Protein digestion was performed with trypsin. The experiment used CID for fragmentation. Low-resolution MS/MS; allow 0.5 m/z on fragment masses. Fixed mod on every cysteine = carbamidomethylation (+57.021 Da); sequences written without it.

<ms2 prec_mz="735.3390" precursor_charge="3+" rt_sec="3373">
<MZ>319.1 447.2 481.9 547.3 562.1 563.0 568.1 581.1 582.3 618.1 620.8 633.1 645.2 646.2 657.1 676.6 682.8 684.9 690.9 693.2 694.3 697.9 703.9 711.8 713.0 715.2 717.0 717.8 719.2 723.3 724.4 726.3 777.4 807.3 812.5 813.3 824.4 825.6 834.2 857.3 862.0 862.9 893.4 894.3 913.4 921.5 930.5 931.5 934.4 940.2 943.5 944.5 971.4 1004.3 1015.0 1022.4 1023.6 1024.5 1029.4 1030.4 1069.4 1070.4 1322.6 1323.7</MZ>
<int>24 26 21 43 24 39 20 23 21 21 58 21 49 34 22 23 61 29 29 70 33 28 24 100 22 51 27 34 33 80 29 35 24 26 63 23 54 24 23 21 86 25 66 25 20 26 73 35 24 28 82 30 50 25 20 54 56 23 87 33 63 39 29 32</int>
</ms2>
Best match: ASGEHVTEEEIESLMKDGDK
How sure: 99%
Modified residues: none; Intensity explained: 53%; Neutral mass: 2202.995 Da; Residues the ladder does not order: G3-E4, T7-E9, S13-L14, K16-D17, G18-D19
Fragment annotation:
y19+++	711.8
b19++	1029.4
y15++	862.0
b17++	943.5
y16++	930.5
y6	693.2
y8	893.4
b10	1069.4
y14++	812.5
y18+++	682.8
y16+++	620.8
y18++	1023.6
y9	1022.4
b10 isotope	1070.4
y6 isotope	694.3
b13-H2O++	690.9
b9	940.2
y16-H2O++	921.5
y8++	447.2
y9-H2O	1004.3
y8 isotope	894.3
y5	562.1
b17-H2O++	934.4
y3	319.1
b6	581.1
y11++	633.1
y10++	568.1